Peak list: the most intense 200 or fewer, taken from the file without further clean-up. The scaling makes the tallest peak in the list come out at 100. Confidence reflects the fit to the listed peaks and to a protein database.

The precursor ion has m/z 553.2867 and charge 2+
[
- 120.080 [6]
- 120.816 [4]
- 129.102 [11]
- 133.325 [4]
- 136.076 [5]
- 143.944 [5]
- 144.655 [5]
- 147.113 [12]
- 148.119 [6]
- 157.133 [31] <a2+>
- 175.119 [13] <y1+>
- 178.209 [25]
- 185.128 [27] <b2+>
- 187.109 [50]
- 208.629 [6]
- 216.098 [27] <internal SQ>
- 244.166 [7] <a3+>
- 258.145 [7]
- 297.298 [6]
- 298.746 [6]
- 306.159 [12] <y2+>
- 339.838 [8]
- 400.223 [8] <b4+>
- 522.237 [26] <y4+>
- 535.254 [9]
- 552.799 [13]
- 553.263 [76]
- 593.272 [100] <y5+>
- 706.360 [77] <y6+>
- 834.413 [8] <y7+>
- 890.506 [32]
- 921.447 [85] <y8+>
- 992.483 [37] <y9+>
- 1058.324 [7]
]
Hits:
1. IASQIASEMR [almost certain]
Error: -0.8 ppm | Cleavages seen: 8 of 9 | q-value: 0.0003 | Source protein: DNA polymerase iota (LOC113498662, A0A7E5W2R2) | Location: 166-175 | Measured neutral mass: 1104.559 Da

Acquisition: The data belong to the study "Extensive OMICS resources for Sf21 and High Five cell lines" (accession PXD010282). Species in the dataset: Spodoptera frugiperda and Trichoplusia ni. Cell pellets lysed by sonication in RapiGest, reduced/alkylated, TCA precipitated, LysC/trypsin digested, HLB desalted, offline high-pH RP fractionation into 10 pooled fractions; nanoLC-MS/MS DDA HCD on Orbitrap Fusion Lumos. Experimental condition: strain: High Five; material: cells; extract: tryptic peptides, high pH reversed-phase prefractionated; method: MaxQuant Andromeda peak list, HCD FTMS. Digested with trypsin. Note that fragments of known charge are reported as if singly charged.